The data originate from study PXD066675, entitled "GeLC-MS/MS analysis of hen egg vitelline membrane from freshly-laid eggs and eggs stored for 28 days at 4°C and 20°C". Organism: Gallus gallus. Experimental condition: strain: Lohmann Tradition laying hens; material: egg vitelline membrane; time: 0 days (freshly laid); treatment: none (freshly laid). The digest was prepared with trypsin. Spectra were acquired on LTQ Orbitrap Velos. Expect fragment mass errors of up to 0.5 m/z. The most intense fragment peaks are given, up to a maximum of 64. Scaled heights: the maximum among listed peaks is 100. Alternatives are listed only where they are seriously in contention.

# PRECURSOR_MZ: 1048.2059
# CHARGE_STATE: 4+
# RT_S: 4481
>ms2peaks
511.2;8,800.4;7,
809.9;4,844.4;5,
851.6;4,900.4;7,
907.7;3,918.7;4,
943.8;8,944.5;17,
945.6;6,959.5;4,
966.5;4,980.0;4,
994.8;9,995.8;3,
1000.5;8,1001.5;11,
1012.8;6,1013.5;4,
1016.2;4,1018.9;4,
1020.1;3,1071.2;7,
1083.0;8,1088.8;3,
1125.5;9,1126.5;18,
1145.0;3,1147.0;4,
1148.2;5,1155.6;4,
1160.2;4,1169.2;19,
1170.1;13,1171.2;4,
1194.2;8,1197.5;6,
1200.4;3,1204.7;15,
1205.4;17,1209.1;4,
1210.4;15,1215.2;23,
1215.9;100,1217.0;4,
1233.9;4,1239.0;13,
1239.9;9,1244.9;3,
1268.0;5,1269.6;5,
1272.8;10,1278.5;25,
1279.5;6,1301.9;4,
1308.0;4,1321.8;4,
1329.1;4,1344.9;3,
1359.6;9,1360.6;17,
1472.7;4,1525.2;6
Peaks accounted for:
- y22^2, 1278.5
- y31^3, 1215.2
- y20^2, 1169.2
- b11-17, 1126.5
- y21^2, 1204.7
- y32^3, 1239.0
- y33^3, 1272.8
- y19^2 or b11-18, 1125.5
- y23^2, 1359.6
- y17^2, 1000.5
- y13^2, 800.4
- b14, 1472.7
- y7, 966.5
Ranking: {"SGETTAPQRQSNSQYM(ox)ASSYLSLSASDWSSHETYTC(cam)R": "90%"}
Modified residues: oxidation on M16 and carbamidomethylation on C36; Molecular formula: C173H261N51O67S2; Monoisotopic mass: 4188.8025 Da; Mass error: -1.9 ppm; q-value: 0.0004; Observed mass: 4188.794 Da